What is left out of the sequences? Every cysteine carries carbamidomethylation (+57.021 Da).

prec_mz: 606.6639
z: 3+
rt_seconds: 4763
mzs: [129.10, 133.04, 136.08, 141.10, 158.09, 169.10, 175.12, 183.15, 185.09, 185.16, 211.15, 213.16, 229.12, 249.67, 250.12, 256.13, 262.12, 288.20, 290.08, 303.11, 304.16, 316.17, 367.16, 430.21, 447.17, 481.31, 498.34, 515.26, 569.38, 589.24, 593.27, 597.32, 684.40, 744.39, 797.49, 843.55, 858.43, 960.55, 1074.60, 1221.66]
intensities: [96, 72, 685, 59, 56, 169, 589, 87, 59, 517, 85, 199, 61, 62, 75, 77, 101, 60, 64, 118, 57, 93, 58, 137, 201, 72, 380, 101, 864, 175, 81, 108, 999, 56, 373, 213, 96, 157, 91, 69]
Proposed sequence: VIESPAFNYLDAPIIR
Chance of being right: 99%
Competing matches: -
Formula: C85H132N20O24
Precursor error: -1.4 ppm
Share of listed intensity explained: 84%
Bonds covered: 10 of 15
Order not shown by the fragments: V1-I2, E3-A6, P13-I14
Annotation: 136.08 imm Y | 141.10 internal PA-CO | 158.09 y(1)-NH3 | 169.10 internal PA | 175.12 y(1) | 183.15 internal PI-CO | 185.09 internal SP | 185.16 a(2) | 211.15 internal PI | 213.16 b(2) | 229.12 internal LD | 249.67 y(4)++ | 256.13 internal SPA | 262.12 internal FN | 288.20 y(2) | 316.17 internal PAF | 430.21 internal PAFN | 481.31 y(4)-NH3 | 498.34 y(4) | 569.38 y(5) | 593.27 internal PAFNY | 597.32 b(6) | 684.40 y(6) | 744.39 b(7) | 797.49 y(7) | 858.43 b(8) | 960.55 y(8) | 1074.60 y(9) | 1221.66 y(10)

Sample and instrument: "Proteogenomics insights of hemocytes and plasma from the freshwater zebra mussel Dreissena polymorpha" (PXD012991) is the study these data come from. Source species: Dreissena polymorpha. Proteolysis was carried out with trypsin. The mass spectrometer used for acquisition was Q Exactive.